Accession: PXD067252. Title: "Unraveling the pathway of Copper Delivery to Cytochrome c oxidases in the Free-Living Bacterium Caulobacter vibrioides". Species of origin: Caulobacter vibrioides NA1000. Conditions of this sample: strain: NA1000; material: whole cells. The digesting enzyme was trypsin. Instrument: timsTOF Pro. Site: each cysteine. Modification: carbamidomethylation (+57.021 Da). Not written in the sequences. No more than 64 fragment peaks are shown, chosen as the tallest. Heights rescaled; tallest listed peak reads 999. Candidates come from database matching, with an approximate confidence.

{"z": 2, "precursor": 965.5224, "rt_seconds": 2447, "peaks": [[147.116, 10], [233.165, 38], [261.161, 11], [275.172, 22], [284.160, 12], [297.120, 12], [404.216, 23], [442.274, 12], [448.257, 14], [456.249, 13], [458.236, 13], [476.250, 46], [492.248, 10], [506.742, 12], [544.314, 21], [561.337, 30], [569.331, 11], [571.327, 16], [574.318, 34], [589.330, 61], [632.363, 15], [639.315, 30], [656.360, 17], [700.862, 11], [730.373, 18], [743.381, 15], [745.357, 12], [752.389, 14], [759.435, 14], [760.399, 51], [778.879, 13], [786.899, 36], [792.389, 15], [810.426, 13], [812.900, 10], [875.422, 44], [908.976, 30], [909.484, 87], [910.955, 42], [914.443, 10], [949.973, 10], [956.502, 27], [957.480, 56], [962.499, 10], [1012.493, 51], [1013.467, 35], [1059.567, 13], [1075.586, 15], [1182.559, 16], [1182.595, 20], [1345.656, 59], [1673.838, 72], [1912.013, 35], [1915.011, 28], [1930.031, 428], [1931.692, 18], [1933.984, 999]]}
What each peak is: b5 at 456.249, b6 at 569.331, y6 at 632.363, b7 at 656.360, y18 2+ at 908.976, y9 at 962.499, y10 at 1075.586, precursor at 1930.031
Proposed sequence: IPGTSLSQAIAMQTALEAK (90%)
Molecular formula: C83H144N22O28S
Calculated mass: 1929.0241 Da
Precursor mass error: +3.2 ppm
Share of listed intensity explained: 19%
Backbone bonds with an ion: 7 of 18
Organism: Caulobacter vibrioides
Neutral mass: 1929.030 Da